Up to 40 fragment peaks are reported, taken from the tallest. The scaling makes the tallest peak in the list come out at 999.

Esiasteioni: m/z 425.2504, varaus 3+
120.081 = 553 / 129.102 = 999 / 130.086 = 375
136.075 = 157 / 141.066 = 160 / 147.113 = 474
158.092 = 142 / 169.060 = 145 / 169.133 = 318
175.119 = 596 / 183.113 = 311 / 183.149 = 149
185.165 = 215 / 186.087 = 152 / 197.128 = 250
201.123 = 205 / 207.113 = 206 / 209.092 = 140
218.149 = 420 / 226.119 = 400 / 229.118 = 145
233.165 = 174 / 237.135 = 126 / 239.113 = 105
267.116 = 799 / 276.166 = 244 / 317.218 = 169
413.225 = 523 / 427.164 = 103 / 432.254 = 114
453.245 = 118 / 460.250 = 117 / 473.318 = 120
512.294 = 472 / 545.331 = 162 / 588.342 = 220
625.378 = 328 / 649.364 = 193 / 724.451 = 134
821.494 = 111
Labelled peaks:
* 175.119 = y1
* 413.225 = y3
* 512.294 = y4
* 625.378 = y5
* 183.113 = a2
* 276.166 = y2
* 207.113 = y3++
* 649.364 = b6
* 158.092 = y1-NH3
* 724.451 = y6
* 453.245 = b4
* 821.494 = y7
Best candidate: (pyro)-QVNKPVIVHTR
Chance of being right: 99%
Also possible: nothing close
Mods: cyclisation to pyroglutamate on the N-terminus
Error: -0.7 ppm
Share of listed intensity explained: 31%
Bonds covered: 7 of 10
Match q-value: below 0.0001
Taxon: Proteus mirabilis
Precursor neutral mass: 1272.729 Da
Order taken from the database: Q1-K4

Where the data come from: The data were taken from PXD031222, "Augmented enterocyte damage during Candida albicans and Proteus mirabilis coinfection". Species listed for the study: Candida albicans and Proteus mirabilis HI4320. The protein sample was treated with trypsin for digestion. Acquisition was done on Q Exactive HF.